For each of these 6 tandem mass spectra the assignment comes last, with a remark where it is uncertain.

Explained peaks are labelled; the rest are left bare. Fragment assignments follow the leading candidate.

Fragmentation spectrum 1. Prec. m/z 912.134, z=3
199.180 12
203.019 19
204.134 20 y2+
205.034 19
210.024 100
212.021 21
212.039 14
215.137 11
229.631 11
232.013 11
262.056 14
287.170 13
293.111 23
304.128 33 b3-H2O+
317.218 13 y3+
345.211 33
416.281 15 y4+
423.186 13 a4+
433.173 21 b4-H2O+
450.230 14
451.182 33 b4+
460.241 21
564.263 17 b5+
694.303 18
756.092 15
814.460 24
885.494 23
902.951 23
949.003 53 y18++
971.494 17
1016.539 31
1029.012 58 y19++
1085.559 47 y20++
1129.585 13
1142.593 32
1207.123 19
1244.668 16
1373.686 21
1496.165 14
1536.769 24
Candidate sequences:
- GTYEIIC(+57.02)PEEIGLERSNDAGIVLGK at M+1, strong, 90%

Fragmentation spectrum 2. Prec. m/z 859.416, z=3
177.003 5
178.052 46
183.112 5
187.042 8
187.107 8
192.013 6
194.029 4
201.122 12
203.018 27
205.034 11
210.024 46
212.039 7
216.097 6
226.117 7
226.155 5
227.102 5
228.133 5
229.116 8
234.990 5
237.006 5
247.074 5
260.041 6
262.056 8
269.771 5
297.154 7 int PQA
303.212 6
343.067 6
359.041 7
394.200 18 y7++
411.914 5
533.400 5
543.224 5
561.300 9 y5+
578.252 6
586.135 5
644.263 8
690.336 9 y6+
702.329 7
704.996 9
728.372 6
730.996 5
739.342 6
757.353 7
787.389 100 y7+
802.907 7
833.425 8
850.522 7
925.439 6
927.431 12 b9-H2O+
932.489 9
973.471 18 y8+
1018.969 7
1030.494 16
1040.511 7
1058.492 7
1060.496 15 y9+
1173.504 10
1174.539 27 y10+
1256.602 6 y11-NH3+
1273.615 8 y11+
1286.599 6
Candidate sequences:
- M(+15.99)DPQATLTAEDIVNSWPESELGR at M+1, moderate, 80%
- MDP(+15.99)QATLTAEDIVNSWPESELGR at M+1, very weak, 5%
Positional isomers that this scan does not fully resolve.

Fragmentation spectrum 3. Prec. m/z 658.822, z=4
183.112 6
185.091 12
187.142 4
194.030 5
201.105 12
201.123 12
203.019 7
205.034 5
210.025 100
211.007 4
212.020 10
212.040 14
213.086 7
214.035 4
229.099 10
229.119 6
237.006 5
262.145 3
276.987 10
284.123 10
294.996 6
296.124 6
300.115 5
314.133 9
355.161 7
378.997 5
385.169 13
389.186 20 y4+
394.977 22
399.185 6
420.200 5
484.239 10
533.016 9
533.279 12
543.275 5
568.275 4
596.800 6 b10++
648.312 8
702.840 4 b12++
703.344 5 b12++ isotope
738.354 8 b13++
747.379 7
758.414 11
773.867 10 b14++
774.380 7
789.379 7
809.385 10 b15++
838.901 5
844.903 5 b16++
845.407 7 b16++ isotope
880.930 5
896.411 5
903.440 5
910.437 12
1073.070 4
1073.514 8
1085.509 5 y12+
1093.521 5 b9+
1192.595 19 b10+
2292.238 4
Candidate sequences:
- AVEIHHGWYVPDAAAAAPSEAVPMAA at M+1, strong, 90%

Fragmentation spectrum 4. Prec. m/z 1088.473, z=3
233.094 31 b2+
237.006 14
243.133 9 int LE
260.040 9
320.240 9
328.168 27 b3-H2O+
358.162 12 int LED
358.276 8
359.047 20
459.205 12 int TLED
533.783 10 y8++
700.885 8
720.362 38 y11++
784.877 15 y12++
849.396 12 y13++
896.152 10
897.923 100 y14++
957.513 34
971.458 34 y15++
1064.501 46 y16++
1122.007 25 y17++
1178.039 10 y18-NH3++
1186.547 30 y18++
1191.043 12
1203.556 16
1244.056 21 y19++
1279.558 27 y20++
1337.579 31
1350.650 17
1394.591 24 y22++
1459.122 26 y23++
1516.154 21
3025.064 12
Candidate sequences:
- MTLEDDADEDWFPEEPFEAFKEMRER at M+1, very strong, 99%

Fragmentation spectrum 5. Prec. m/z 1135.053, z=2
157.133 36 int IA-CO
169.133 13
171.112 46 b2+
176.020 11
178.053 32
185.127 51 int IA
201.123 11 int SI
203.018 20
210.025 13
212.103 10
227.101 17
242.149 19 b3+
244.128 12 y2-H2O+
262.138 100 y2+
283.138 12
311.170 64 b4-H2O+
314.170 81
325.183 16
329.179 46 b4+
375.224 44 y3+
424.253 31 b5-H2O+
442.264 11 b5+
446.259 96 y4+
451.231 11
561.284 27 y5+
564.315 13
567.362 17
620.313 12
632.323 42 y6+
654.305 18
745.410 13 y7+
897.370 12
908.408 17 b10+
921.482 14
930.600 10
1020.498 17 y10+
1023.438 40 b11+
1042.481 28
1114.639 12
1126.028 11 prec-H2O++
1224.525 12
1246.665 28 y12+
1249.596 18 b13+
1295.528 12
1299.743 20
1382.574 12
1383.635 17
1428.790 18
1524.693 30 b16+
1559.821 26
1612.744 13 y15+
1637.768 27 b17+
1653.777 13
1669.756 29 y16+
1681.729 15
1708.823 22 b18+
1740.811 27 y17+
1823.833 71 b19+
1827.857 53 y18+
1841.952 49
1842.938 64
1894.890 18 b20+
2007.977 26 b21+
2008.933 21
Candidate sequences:
- AVASISAGNDDLIGSMIADAIDK, carrying a sodium ion in place of a proton (+21.982 Da) at an undetermined site, strong, 90%

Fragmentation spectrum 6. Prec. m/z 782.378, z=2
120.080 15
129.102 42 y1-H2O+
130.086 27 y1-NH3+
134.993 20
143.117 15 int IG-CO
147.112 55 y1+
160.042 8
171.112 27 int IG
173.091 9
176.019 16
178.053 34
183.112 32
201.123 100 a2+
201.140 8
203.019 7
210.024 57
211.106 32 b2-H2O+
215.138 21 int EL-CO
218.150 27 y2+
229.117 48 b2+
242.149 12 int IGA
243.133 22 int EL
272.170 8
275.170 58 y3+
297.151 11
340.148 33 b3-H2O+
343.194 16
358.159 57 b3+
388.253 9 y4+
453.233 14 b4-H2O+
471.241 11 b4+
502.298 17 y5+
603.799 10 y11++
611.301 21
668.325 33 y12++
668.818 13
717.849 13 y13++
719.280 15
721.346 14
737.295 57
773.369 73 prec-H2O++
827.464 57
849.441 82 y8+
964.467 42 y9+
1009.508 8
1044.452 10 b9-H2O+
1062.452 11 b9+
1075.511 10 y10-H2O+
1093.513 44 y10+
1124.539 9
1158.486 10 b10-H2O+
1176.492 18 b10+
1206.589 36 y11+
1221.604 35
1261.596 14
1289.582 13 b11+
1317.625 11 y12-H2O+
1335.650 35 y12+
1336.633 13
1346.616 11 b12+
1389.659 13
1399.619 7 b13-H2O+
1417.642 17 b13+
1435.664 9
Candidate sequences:
- EVELEDPVENIGAK and a sodium ion in place of a proton (+21.982 Da), position not fixed by the fragments, strong, 90%

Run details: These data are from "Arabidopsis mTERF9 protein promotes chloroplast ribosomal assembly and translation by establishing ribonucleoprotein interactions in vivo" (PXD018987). Source organism: Arabidopsis thaliana. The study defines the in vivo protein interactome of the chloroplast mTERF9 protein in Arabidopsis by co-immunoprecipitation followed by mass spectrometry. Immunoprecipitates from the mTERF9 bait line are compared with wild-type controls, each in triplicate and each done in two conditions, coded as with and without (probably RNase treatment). Enzyme: trypsin. MS/MS acquired on Q Exactive.